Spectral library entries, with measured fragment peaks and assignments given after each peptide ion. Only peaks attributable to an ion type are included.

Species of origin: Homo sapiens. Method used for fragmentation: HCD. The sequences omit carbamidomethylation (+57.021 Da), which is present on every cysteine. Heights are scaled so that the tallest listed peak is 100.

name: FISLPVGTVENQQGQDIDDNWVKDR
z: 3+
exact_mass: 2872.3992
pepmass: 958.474
mzs: [120.081,159.091,169.133,173.128,175.119,183.149,197.128,201.123,211.144,233.164,254.149,261.159,280.166,290.145,298.175,330.180,348.191,355.197,409.221,418.240,443.264,454.266,517.309,583.307,703.389,730.834,817.429,915.919,932.456,980.444,1029.974,1030.469,1047.484,1100.499,1109.011,1160.569,1198.075,1198.564,1207.074,1275.595,1460.675,1571.717,1588.723,1699.760,1830.847,1959.878]
intensities: [84,3,18,12,29,2,10,9,2,100,7,56,2,12,3,80,51,6,2,17,12,5,10,6,5,3,19,4,14,5,3,5,11,6,16,11,9,17,51,8,13,4,4,3,4,4]
label: ["immonium F","immonium W","internal PV-CO","internal IS-CO","y1","internal LP-CO","internal PV","internal IS","internal LP","a2","internal PVG","b2","internal SLP-H2O","y2","internal SLP","b3-H2O","b3","internal PVGT","y6++","y3","b4-H2O","internal PVGTV","y4","internal PVGTVE","y5","y12++","y6","y15++","y7","y16++","y17++","y17++ M+1","y8","y19-NH3++","y19++","y9","y21-H2O++","y21-NH3++","y21++","y10","y12","y13-NH3","y13","y14-NH3","y15","y16"]
Assignment confidence: very high

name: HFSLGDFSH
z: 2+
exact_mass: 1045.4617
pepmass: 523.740
mzs: [110.072,120.081,138.066,156.077,173.129,183.113,201.124,225.096,243.109,257.140,285.134,354.155,372.165,373.170,390.178,505.198,514.731,562.228,657.294,675.307,744.327,762.340,873.386,891.385,909.409]
intensities: [100,26,6,55,7,4,8,9,19,34,43,2,4,5,9,2,2,7,4,2,2,13,4,2,6]
label: ["immonium H","immonium F","y1-H2O","y1","internal SL-CO","internal SL-H2O","internal SL","y2-H2O","y2","a2","b2","b3-H2O","b3","internal SLGD","y3","y4","p-H2O++","y5","b6","y6","y7-H2O","y7","b8-H2O","b8","y8"]
Assignment confidence: very high

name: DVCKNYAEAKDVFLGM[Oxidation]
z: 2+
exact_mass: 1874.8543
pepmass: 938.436
mzs: [120.081,133.043,136.076,159.076,166.053,187.108,200.139,215.103,219.150,223.075,233.165,247.144,261.159,278.113,289.133,336.158,347.138,349.151,362.171,375.133,403.174,475.254,483.227,490.266,502.243,503.229,566.240,599.260,600.244,617.270,639.278,647.790,697.323,752.341,763.307,770.857,780.333,825.418,827.398,831.388,834.342,851.371,896.454,906.434,929.926,963.384,980.412,1025.496,1032.532,1034.423,1051.450,1096.534,1179.546,1195.593,1259.595,1276.566,1294.575,1309.635,1373.641,1393.643,1540.711,1653.800]
intensities: [19,73,5,26,59,41,5,27,4,100,13,8,12,8,60,41,5,5,20,37,6,7,25,8,4,7,5,10,11,23,5,18,8,5,5,5,17,11,6,7,4,11,14,15,7,5,13,11,7,5,13,16,11,5,12,4,10,7,13,16,12,6]
label: ["immonium F","immonium C(cam)","immonium Y","y2-CH4SO","y1","a2","internal AK","b2","internal VF-CO","y2","internal FL-CO","internal VF","internal FL","internal NY","internal CK","y3","a3","internal NYA","internal DVF","b3","internal CKN","internal DVFL","y4","internal KDVF","internal VCKN","b4","internal CKNY","b5-H2O","b5-NH3","b5","b11-NH3++","b11++","y6","a6","b6-NH3","b13++","b6","y7","b14++","y14++","b7-NH3","b7","y8","p-CH4SO++","p-NH3++","b8-NH3","b8","y9","y10-CH4SO","b9-NH3","b9","y10","b10","y11-CH4SO","y11","b11-H2O","b11","y12-CH4SO","y12","b12","b13","b14"]
Assignment confidence: very high

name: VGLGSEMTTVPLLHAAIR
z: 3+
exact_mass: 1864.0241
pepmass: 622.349
mzs: [102.055,104.053,110.072,112.087,129.103,157.097,158.092,175.119,228.133,256.092,270.180,274.102,284.168,322.186,340.718,359.241,430.275,445.783,495.319,567.336,603.362,680.421,793.504,873.533,890.558,989.627,1090.679,1191.731]
intensities: [3,3,15,2,22,10,3,44,3,6,2,3,7,8,2,3,12,24,2,17,2,9,2,3,100,9,15,11]
label: ["immonium E","immonium M","immonium H","immonium R-NH3","a2","b2","y1-NH3","y1","internal GLG","internal GSE-H2O","b3","internal GSE","y5++","internal LHA","y6++","y3","y4","y8++","y9++","y5","internal PLLHAA","y6","y7","y8-NH3","y8","y9","y10","y11"]
Assignment confidence: very high